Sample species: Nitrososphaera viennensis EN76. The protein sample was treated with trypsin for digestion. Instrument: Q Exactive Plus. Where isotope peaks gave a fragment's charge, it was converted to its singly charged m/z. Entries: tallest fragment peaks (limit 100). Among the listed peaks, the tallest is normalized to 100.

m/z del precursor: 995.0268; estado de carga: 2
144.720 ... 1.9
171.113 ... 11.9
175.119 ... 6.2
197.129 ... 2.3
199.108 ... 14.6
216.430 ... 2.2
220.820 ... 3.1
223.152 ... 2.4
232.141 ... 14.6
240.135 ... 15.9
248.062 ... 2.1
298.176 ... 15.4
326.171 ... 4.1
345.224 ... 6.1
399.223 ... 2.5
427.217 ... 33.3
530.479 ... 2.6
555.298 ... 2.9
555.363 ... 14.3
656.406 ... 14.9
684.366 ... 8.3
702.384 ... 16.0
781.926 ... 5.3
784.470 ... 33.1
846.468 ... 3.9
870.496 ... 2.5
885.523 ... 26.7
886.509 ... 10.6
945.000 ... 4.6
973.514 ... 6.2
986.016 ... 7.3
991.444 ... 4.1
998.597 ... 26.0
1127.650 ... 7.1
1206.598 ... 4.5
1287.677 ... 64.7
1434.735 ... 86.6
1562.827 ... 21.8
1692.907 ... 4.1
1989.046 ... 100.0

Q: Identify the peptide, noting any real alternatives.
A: TPVEKFC(cam)ELTGATPILGR
Probability correct: 0.99

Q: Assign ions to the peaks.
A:
mz,ion
1989.046,p
1434.735,y13
1287.677,y12
427.217,b4
784.470,y8
885.523,y9
998.597,y10
1562.827,y14
702.384,b6
298.176,b3
656.406,y6
232.141,y2
199.108,b2
555.363,y5
171.113,a2
684.366,b6-H2O
986.016,p-H2O(2+)
1127.650,y11
175.119,y1
345.224,y3
781.926,y14(2+)
326.171,internal PVE
991.444,b8
399.223,a4
197.129,internal PV